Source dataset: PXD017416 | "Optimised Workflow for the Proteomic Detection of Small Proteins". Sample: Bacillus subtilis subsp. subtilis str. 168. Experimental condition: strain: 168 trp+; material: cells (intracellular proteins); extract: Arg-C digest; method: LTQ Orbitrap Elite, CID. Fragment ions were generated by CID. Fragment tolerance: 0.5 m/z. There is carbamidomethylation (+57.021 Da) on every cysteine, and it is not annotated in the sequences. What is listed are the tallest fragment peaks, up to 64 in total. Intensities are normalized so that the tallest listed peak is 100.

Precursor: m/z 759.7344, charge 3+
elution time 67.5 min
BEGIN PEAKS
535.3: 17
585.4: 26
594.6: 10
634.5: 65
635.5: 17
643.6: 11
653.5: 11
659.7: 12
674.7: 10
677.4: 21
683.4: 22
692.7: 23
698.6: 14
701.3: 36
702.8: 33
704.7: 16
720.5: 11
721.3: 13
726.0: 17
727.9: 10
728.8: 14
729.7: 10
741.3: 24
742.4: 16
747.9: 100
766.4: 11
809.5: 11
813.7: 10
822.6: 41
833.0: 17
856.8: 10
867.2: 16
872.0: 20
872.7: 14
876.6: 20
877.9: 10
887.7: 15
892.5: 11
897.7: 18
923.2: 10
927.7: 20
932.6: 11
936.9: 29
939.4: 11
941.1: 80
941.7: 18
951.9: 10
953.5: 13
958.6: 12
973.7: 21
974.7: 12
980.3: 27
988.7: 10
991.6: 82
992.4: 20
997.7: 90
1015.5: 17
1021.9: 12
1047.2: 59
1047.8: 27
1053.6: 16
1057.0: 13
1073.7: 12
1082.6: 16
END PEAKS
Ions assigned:
634.5	y6
876.6	y8
991.6	y9
726.0	y13^2
833.0	y15^2
897.7	y16^2
941.1	y17^2
997.7	y18^2
1047.2	y19^2
1082.6	y20^2
958.6	b9
594.6	b11^2
701.3	b13^2
822.6	b15^2
872.0	b16^2
936.9	b17^2
980.3	b18^2
635.5	y6 13C
992.4	y9 13C
Possible identities:
- LAVLSEDVMKTVDEIVESTAK | 0.99
Mods: none
Chemical formula: C98H169N23O36S
Calculated monoisotopic mass: 2276.1821 Da
Share of listed intensity explained: 47%
Bond coverage: 15 of 20
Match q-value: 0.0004
Measured neutral mass: 2276.181 Da
Residues the ladder does not order: D7-V8, K10-T11, E14-I15, T19-K21